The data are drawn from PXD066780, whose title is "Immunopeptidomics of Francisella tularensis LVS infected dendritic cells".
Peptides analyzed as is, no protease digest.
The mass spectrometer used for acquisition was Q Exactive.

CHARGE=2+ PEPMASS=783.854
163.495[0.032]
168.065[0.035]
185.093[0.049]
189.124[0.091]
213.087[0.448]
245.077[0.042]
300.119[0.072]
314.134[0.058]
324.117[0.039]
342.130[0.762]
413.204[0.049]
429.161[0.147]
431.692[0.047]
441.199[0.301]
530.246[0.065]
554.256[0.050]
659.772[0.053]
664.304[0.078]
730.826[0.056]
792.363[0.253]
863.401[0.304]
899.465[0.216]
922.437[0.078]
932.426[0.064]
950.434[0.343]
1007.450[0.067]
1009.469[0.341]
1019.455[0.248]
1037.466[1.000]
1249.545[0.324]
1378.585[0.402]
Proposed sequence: ENRTYQASSPDEVA (99%)
Chemical formula: C64H99N19O27
Calculated monoisotopic mass: 1565.6958 Da
Matched intensity: 90%
Organism: Mus musculus
Neutral mass: 1565.693 Da
Stretches of unproven order: E1-Y5, P10-D11, V13-A14
Fragment matches:
- b9, 1037.466
- internal PDE, 342.130
- internal PD, 213.087
- b12, 1378.585
- b8, 950.434
- a9, 1009.469
- b11, 1249.545
- b7, 863.401
- internal PDEV, 441.199
- b6, 792.363
- b9-H2O, 1019.455
- internal SPDE, 429.161
- y2, 189.124
- b5, 664.304
- a8, 922.437
- internal SPD, 300.119
- y5, 530.246
- b8-H2O, 932.426
- b13-NH3^2+, 730.826
- internal SP, 185.093
- internal DE, 245.077
- internal PDE-H2O, 324.117